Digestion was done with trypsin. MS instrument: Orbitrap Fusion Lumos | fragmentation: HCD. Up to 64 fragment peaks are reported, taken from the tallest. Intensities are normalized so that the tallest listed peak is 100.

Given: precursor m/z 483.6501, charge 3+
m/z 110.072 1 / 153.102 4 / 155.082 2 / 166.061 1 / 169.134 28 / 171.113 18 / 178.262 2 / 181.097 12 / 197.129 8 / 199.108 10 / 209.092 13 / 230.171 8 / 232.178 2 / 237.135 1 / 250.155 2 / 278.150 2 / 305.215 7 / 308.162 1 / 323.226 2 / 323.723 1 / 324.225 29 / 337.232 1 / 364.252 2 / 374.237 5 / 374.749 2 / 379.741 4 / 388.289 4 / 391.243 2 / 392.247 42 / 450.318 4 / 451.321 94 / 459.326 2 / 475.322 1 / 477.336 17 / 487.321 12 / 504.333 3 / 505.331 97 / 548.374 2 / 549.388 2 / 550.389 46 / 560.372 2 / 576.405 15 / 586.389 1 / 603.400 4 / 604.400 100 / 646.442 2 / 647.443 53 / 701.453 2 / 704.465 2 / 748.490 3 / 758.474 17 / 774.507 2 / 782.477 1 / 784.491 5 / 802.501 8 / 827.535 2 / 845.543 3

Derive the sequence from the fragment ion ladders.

A neutral mass of 1447.928 Da follows from the precursor at m/z 483.6501 with charge 3+.

The y series goes from the C-terminus, and its starting value is water plus a proton (19.018):
y1 451.321: +432.303 = K(+304.21)
y2 550.389: +99.068 = V
y3 647.443: +97.054 = P
y4 748.490: +101.047 = T
y5 845.543: +97.053 = P
What is left from the last y ion to MH+: 603.39 = an unassigned stretch

b series (read from the N-terminus; start 1.007, a proton):
b1 392.247: +391.240 = S with the terminal +304.21
b2 505.331: +113.084 = L/I
b3 604.400: +99.069 = V
b4 701.453: +97.053 = P
b5 802.501: +101.048 = T
Gap from the last b ion to MH+ - H2O: 628.42 = an unassigned stretch

The spectrum matches (+304.21)-SIVPTPVK(+304.21), whose calculated mass is 1447.926 Da. The masses do not tell L from I, so that choice is not read from the ladders.

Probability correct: 99%
Peak assignments: 169.134 (int VP-CO), 171.113 (int PT-CO), 181.097 (int PT-H2O), 197.129 (int VP), 199.108 (int PT), 305.215 (tag ion), 324.225 (y3++), 364.252 (a1), 374.749 (y4++), 392.247 (b1), 451.321 (y1), 477.336 (a2), 487.321 (b2-H2O), 505.331 (b2), 550.389 (y2), 576.405 (a3), 586.389 (b3-H2O), 604.400 (b3), 647.443 (y3), 701.453 (b4), 748.490 (y4), 774.507 (a5), 784.491 (b5-H2O), 802.501 (b5), 827.535 (y5-H2O), 845.543 (y5)